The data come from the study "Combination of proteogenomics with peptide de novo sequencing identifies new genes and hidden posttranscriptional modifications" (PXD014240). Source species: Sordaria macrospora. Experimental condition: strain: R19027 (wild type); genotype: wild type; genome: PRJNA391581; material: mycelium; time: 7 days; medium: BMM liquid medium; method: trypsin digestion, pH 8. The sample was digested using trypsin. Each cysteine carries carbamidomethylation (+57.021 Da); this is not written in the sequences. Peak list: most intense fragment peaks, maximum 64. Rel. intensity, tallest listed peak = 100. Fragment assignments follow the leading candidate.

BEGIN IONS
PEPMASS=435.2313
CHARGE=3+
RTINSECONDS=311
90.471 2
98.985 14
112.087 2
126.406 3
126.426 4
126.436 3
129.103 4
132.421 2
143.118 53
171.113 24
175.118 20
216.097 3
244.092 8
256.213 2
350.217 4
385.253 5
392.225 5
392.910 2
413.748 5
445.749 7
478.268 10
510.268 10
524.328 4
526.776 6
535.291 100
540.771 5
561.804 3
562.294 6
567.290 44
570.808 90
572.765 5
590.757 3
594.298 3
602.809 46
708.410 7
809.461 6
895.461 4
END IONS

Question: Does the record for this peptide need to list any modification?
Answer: Yes. On the peptide: oxidation on M6.

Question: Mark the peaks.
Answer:
  175.118 y1
  385.253 y3
  445.749 y7++
  510.268 y8++
  567.290 y9++
  602.809 y10++
  171.113 b2
  524.328 y4-NH3
  413.748 y7-CH4SO++
  478.268 y8-CH4SO++
  535.291 y9-CH4SO++
  570.808 y10-CH4SO++
  594.298 y10-NH3++
  143.118 a2
  216.097 int(NE-CO)
  244.092 int(NE)
  112.087 immonium R-NH3

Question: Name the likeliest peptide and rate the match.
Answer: VANETM[Oxidation]TRPIR [99%]

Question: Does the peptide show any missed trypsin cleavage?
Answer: There are none.

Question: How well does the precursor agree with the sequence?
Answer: Error in ppm: +0.5 (calculated m/z 435.2311).

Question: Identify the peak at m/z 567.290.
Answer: Peak at m/z 567.290, assigned y9++: the last 9 residues (NETMTRPIR), charge 2+.